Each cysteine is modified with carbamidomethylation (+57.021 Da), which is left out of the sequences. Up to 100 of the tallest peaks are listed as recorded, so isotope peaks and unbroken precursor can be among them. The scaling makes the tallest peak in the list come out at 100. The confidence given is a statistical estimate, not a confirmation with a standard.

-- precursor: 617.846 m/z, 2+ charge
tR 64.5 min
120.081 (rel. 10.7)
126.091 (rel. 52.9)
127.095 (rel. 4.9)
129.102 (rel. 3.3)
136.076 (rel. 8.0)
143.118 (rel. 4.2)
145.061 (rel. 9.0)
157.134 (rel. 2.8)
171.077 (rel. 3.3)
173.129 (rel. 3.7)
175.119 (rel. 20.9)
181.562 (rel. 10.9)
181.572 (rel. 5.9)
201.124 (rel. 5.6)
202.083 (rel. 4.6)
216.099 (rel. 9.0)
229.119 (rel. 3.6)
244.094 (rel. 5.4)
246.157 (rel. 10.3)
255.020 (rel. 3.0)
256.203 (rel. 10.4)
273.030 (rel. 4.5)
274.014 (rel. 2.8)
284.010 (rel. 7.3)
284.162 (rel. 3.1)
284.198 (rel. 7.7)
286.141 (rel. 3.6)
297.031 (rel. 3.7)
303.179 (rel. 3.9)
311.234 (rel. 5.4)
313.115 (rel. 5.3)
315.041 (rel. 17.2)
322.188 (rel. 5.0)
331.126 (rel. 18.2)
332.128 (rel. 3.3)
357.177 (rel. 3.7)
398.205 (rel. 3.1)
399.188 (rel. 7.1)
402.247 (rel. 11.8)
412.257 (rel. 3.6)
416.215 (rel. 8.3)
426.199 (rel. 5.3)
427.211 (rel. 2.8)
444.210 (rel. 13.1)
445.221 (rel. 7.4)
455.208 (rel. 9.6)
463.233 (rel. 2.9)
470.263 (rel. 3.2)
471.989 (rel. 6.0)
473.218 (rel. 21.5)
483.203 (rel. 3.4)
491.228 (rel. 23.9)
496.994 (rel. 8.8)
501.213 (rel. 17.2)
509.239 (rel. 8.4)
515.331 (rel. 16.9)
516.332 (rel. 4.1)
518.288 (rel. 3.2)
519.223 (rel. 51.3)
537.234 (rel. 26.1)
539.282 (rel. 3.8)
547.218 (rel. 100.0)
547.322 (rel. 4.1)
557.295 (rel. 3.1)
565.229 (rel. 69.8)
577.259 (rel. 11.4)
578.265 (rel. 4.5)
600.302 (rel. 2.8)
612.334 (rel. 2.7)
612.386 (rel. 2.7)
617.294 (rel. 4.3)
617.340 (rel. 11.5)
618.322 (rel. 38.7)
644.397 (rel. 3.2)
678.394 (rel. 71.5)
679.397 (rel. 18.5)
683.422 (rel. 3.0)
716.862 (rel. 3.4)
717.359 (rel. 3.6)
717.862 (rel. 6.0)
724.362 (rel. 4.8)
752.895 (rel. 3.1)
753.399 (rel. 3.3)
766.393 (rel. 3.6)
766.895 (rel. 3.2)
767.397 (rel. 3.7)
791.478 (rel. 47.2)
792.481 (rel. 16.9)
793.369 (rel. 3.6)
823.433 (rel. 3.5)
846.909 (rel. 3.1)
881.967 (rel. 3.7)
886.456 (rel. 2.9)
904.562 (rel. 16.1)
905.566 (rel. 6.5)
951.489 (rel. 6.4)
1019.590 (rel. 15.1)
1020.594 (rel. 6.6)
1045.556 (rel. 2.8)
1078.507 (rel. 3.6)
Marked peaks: 175.119 is y(1), 303.179 is y(2), 402.247 is y(3), 515.331 is y(4), 678.394 is y(5), 791.478 is y(6), 904.562 is y(7), 1019.590 is y(8), 145.061 is b(2), 216.099 is b(3), 331.126 is b(4), 444.210 is b(5), 557.295 is b(6), 313.115 is b(4)-H2O, 426.199 is b(5)-H2O, 539.282 is b(6)-H2O, 416.215 is a(5), 244.094 is internal GAD, 357.177 is internal GADL, 136.076 is Imm-Y, 332.128 is b(4) isotope, 516.332 is y(4) isotope, 679.397 is y(5) isotope, 792.481 is y(6) isotope, 905.566 is y(7) isotope, 1020.594 is y(8) isotope
Candidates, best first:
1. SGADLLYIVQR: high
Calculated mass: 1233.6717 Da; Explained intensity: 32%; Bond coverage: 9 of 10; Protein match: Cell division control protein 48 (CDC48, P25694); Location: 693-703; Precursor neutral mass: 1233.677 Da; Cleavage: one end was not made by the enzyme; Order not shown by the fragments: S1-G2

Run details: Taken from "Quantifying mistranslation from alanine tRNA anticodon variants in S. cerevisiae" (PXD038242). Organism(s): Saccharomyces cerevisiae. Bead-beating lysis, reduction/alkylation, LysC digestion (or Sulfo-NHS acetylation plus trypsin for Lys variants), C18 stage-tip desalting; C18 nanoLC 95-min gradient, Orbitrap Eclipse data-dependent HCD MS/MS. Recorded for this sample: material: cells; medium: medium lacking leucine and uracil. Protein digestion was performed with trypsin. Recorded with HCD fragmentation (instrument: Orbitrap Eclipse).